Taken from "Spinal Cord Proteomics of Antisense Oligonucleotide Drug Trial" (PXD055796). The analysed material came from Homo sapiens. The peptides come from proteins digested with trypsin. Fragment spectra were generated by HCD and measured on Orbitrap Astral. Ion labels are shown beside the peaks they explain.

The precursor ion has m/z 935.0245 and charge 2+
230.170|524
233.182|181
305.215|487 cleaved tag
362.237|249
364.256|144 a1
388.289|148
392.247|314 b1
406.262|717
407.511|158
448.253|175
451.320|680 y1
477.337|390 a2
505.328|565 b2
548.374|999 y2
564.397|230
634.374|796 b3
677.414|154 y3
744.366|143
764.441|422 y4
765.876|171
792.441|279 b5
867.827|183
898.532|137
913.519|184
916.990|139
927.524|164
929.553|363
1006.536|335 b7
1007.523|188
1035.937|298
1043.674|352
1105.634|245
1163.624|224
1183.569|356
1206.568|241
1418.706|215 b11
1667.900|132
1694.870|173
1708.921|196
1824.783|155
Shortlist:
1. [+304.2071]-SIEASVDVSEPK[+304.2071]: 99%
Mods: a TMTpro tag on the N-terminus and a TMTpro tag on K12
Chemical formula: C69[13C]14H139N15[15N]4O28
Calculated monoisotopic mass: 1868.0388 Da
Precursor error: -2.3 ppm
Backbone bonds with an ion: 9 of 11
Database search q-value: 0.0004
Source protein: Protein AHNAK2 (AHNAK2, Q8IVF2)
Protein positions: 1676-1687
Neutral mass: 1868.034 Da
Order not shown by the fragments: A4-S5, V6-D7